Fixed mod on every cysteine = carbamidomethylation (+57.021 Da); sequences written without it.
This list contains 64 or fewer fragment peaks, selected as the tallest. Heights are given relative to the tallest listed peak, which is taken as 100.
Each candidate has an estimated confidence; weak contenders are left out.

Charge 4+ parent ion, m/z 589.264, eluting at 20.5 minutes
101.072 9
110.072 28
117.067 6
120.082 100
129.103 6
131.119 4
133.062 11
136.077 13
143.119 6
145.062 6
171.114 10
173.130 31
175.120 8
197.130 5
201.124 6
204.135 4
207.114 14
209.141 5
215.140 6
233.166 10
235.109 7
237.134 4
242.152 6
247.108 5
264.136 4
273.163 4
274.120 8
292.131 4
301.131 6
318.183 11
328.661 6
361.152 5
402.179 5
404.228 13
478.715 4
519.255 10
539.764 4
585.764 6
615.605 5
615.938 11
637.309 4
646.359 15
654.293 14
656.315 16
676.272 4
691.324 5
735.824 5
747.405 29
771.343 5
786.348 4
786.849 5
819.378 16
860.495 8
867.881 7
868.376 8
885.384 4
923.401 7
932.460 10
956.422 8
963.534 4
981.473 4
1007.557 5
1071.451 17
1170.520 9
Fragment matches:
imm Q 101.072
imm H 110.072
a2 117.067
imm F 120.082
imm Y 136.077
b2 145.062
internal SI-28 173.130
y1 175.120
internal SI 201.124
internal SF-28 207.114
internal HV-28 209.141
internal SF 235.109
internal HV 237.134
internal IQ 242.152
a3 264.136
b3-18 274.120
b3 292.131
internal YH 301.131
y5^2+ 328.661
b4-18 361.152
internal TYH 402.179
y8^2+ 478.715
y4 519.255
y10^2+ 585.764
y11^2+ 654.293
y5 656.315
y12^2+ 735.824
y6 771.343
y13^2+ 786.348
y13^2+ 13C 786.849
y14^2+ 867.881
y14^2+ 13C 868.376
y7 885.384
y15-17^2+ 923.401
y8 956.422
y9 1071.451
y10 1170.520
Candidates:
#1 GSFSIQYTYHVDANDHD[Methyl]QSR 0.65
#2 GSFSIQYTYHVDANDHDQSR[Methyl] 0.15
#3 another sequence or form 0.20
The fragments leave the site open.
Measured neutral mass: 2353.027 Da

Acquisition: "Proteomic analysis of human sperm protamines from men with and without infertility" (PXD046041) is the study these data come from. Sample origin: Homo sapiens. Recorded for this sample: material: sperm; extract: acid-extracted protamines, gel bands of protamine 1 and 2. Cleaved with trypsin. Spectra from Orbitrap Fusion Lumos.